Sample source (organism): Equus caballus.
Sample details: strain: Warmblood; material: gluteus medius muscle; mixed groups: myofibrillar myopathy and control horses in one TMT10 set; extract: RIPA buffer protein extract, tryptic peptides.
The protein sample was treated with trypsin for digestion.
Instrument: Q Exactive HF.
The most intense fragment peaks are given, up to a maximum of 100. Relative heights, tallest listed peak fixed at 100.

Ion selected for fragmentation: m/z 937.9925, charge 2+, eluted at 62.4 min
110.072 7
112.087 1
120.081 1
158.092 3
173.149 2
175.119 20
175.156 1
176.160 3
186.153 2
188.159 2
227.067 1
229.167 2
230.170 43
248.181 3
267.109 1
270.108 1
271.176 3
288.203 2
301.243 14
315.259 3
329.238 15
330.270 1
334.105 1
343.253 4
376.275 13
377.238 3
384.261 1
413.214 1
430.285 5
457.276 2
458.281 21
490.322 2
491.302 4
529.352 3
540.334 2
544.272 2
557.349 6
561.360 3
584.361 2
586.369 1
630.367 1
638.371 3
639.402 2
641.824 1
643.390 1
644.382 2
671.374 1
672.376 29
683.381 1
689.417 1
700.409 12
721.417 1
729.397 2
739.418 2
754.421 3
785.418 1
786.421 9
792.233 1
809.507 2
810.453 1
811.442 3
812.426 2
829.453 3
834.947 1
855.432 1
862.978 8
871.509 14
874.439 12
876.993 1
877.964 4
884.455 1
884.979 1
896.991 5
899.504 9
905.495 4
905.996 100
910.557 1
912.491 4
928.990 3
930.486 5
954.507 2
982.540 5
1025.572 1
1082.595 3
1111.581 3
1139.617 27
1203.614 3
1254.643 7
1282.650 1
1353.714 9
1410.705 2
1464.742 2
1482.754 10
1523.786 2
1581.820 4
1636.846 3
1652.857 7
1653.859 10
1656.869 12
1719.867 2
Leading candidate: (tmt)-VEVDGGIM(ox)EGGGQILR - 99%
Modifications: a TMT 6/10/11-plex tag on the N-terminus and oxidation on M8
Error: -3.5 ppm
Bonds covered: 13 of 15
Protein's organism: Equus caballus
Precursor neutral mass: 1873.970 Da
Identified fragments: 112.087 (imm(R-NH3)); 158.092 (y1-NH3); 175.119 (y1); 230.170 (intact tag); 271.176 (y2-NH3); 288.203 (y2); 301.243 (a1); 329.238 (b1); 334.105 (int(M(ox)EG)); 384.261 (y3-NH3); 430.285 (a2); 458.281 (b2); 557.349 (b3); 586.369 (y5); 643.390 (y6); 644.382 (a4); 672.376 (b4); 683.381 (y7-NH3); 700.409 (y7); 729.397 (b5); 786.421 (b6); 811.442 (y8-H2O); 812.426 (y8-NH3); 829.453 (y8); 871.509 (a7); 899.504 (b7); 905.996 (prec-CH4SO²⁺); 912.491 (y9-CH4SO); 928.990 (prec-H2O²⁺); 982.540 (b8-CH4SO); 1025.572 (y10-CH4SO); 1082.595 (y11-CH4SO); 1111.581 (b9-CH4SO); 1139.617 (y12-CH4SO); 1203.614 (y12); 1254.643 (y13-CH4SO); 1282.650 (b12-CH4SO); 1353.714 (y14-CH4SO); 1410.705 (b13-CH4SO); 1482.754 (y15-CH4SO); 1523.786 (b14-CH4SO)